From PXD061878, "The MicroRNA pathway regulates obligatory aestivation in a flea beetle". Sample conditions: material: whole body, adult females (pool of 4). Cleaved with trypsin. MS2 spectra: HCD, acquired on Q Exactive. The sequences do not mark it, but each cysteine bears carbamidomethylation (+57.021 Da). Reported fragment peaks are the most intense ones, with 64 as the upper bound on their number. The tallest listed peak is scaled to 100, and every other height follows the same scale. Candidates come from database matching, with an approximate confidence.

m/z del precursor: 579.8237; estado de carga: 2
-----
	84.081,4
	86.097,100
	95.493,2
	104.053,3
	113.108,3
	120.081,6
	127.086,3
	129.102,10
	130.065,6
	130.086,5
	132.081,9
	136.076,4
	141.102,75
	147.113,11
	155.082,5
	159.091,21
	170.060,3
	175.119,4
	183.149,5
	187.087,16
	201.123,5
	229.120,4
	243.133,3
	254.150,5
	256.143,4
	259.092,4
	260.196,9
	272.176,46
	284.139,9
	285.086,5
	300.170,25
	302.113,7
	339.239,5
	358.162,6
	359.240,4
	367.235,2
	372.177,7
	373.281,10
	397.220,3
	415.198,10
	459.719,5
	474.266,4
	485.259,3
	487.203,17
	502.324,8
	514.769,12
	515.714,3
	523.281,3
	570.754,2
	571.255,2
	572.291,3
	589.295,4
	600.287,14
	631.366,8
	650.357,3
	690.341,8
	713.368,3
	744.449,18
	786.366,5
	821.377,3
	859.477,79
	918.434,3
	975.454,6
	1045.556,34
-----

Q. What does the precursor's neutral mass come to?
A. Take the m/z, subtract 1.00728, multiply what remains by 2, and you get 1157.633 Da.

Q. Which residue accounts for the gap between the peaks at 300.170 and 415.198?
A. The residue mass of aspartate (D) is 115.027, which matches the gap of 115.028.

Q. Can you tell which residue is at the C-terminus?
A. K = lysine.

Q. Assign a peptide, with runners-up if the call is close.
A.
  IWDLEELLK - 99%

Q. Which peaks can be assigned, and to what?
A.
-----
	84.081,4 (immonium K-NH3)
	86.097,100 (immonium L/I)
	95.493,2 (?)
	104.053,3 (?)
	113.108,3 (?)
	120.081,6 (?)
	127.086,3 (?)
	129.102,10 (y1-H2O)
	130.065,6 (?)
	130.086,5 (y1-NH3)
	132.081,9 (?)
	136.076,4 (?)
	141.102,75 (?)
	147.113,11 (y1)
	155.082,5 (?)
	159.091,21 (immonium W)
	170.060,3 (?)
	175.119,4 (?)
	183.149,5 (?)
	187.087,16 (?)
	201.123,5 (int(DL-CO))
	229.120,4 (int(DL))
	243.133,3 (int(LE))
	254.150,5 (?)
	256.143,4 (?)
	259.092,4 (int(EE))
	260.196,9 (y2)
	272.176,46 (a2)
	284.139,9 (?)
	285.086,5 (?)
	300.170,25 (b2)
	302.113,7 (int(WD))
	339.239,5 (?)
	358.162,6 (int(DLE))
	359.240,4 (?)
	367.235,2 (?)
	372.177,7 (int(LEE))
	373.281,10 (y3)
	397.220,3 (?)
	415.198,10 (b3)
	459.719,5 (?)
	474.266,4 (?)
	485.259,3 (int(LEEL))
	487.203,17 (int(DLEE))
	502.324,8 (y4)
	514.769,12 (y8-NH3++)
	515.714,3 (?)
	523.281,3 (y8++)
	570.754,2 (?)
	571.255,2 (?)
	572.291,3 (?)
	589.295,4 (?)
	600.287,14 (?)
	631.366,8 (y5)
	650.357,3 (?)
	690.341,8 (?)
	713.368,3 (?)
	744.449,18 (y6)
	786.366,5 (b6)
	821.377,3 (?)
	859.477,79 (y7)
	918.434,3 (?)
	975.454,6 (?)
	1045.556,34 (y8)
-----

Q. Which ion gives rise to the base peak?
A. m/z 86.097: immonium L/I, the immonium ion of leucine or isoleucine.

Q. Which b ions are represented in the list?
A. b2, b3 and b6.

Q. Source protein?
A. Asparagine--tRNA ligase, cytoplasmic (PSYICH_LOCUS12245, A0A9P0D5D8), residues 482 to 490.